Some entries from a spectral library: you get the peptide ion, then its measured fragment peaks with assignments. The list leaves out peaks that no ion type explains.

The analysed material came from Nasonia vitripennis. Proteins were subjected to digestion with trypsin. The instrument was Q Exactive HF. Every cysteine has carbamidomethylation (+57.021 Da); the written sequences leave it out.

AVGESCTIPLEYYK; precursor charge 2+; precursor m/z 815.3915
ion 1459.664: 11 [y12]
ion 1273.606: 23 [y10]
ion 1186.578: 12 [y9]
ion 1026.555: 18 [y8]
ion 925.498: 12 [y7]
ion 812.416: 100 [y6]
ion 666.307: 5 [internal PLEYY]
ion 602.276: 9 [y4]
ion 503.249: 4 [internal PLEY]
ion 473.239: 13 [y3]
ion 456.217: 3 [y3-NH3]
ion 357.174: 4 [b4]
ion 340.186: 10 [internal PLE]
ion 329.181: 9 [a4]
ion 310.174: 8 [y2]
ion 274.102: 4 [internal GES]
ion 228.134: 19 [b3]
ion 211.143: 3 [internal IP]
ion 200.139: 3 [a3]
ion 187.071: 12 [internal GE]
ion 171.112: 19 [b2]
ion 159.077: 4 [internal GE-CO]
ion 147.112: 11 [y1]
ion 143.118: 34 [a2]
ion 136.075: 13 [Imm-Y]
ion 129.102: 18 [y1-H2O]
P(correct): 99%

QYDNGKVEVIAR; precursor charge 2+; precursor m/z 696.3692
ion 1100.607: 20 [y10]
ion 871.539: 14 [y8]
ion 814.524: 6 [y7]
ion 687.857: 100 [precursor-NH3^2]
ion 687.355: 74 [precursor-H2O^2]
ion 686.418: 30 [y6]
ion 632.341: 11 [y11^2]
ion 587.352: 23 [y5]
ion 561.194: 7 [b5-NH3]
ion 550.803: 7 [y10^2]
ion 493.294: 9 [y9^2]
ion 458.309: 12 [y4]
ion 389.145: 6 [b3-H2O]
ion 359.239: 9 [y3]
ion 292.129: 5 [b2]
ion 287.099: 8 [internal DNG]
ion 275.102: 5 [b2-NH3]
ion 274.119: 6 [b2-H2O]
ion 264.134: 16 [a2]
ion 246.156: 10 [y2]
ion 186.124: 6 [internal GK]
ion 175.119: 20 [y1]
ion 172.072: 6 [internal NG]
ion 136.076: 8 [Imm-Y]
ion 101.071: 6 [a1]
P(correct): 99%

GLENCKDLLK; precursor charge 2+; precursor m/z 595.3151
ion 1019.508: 14 [y8]
ion 1002.482: 4 [y8-NH3]
ion 930.427: 11 [b8]
ion 890.480: 17 [y7]
ion 873.428: 4 [y7-NH3]
ion 817.339: 13 [b7]
ion 776.422: 9 [y6]
ion 586.797: 8 [precursor-NH3^2]
ion 566.801: 8 [y9^2]
ion 510.258: 9 [y8^2]
ion 501.252: 13 [y8-H2O^2]
ion 445.740: 4 [y7^2]
ion 373.280: 11 [y3]
ion 260.197: 13 [y2]
ion 171.112: 31 [b2]
ion 147.112: 62 [y1]
ion 143.118: 59 [a2]
ion 130.086: 26 [y1-NH3]
ion 129.102: 100 [y1-H2O]
ion 102.055: 15 [Imm-E]
ion 86.097: 69 [Imm-L/I]
ion 84.081: 37 [Imm-K-NH3]
ion 84.045: 4 [Imm-E-H2O]
P(correct): 99%